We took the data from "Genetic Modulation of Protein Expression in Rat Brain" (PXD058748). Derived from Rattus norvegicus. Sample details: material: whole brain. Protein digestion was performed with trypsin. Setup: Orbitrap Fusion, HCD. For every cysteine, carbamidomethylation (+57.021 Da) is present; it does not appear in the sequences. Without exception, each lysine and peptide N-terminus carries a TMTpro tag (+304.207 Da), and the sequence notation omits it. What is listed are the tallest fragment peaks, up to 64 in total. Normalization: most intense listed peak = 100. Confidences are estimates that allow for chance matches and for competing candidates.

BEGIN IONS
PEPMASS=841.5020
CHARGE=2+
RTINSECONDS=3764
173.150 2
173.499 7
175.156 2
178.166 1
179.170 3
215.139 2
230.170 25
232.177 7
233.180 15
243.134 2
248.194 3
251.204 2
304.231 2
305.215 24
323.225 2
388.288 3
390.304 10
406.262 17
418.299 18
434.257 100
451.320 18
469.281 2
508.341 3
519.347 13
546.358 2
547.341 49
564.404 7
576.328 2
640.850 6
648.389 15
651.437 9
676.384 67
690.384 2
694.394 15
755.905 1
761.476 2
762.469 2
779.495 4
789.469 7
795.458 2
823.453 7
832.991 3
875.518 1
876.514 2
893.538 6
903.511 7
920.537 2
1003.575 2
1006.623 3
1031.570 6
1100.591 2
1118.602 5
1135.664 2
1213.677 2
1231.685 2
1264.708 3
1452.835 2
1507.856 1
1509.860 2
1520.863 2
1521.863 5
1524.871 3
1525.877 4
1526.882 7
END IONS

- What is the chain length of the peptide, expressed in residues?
  It has 9 residues.

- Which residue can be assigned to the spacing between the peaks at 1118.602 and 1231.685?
  With a residue mass of 113.084, leucine or isoleucine (L/I) matches the gap of 113.083.

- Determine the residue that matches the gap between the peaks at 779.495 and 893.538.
  That is a gap of 114.043, so it matches asparagine (N) (residue mass 114.043).

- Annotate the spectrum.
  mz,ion
676.384,b3
547.341,b2
305.215,whole tag
451.320,y1
418.299,b1
648.389,a3
519.347,a2
390.304,a1
651.437,y3
564.404,y2
903.511,b5
789.469,b4
893.538,y5
1031.570,b6
1118.602,b7
779.495,y4
1006.623,y6
1264.708,y8
832.991,precursor-NH3^2
1231.685,b8
1100.591,b7-H2O
1213.677,b8-H2O
243.134,int(EL)
762.469,y4-NH3
761.476,a4
1135.664,y7
876.514,y5-NH3
215.139,int(EL-CO)
1003.575,a6
875.518,a5

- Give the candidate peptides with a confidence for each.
  IEELNQSLK
Estimated confidence: 99%

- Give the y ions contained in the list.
  y1, y2, y3, y4, y5, y6, y7 and y8.

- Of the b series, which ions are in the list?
  b1, b2, b3, b4, b5, b6, b7 and b8.

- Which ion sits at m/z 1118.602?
  The peak at m/z 1118.602 comes from b7, that is, the first 7 residues (IEELNQS), charge 1+.

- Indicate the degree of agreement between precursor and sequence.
  Taking 841.5026 as the calculated m/z, the error equals -0.8 ppm.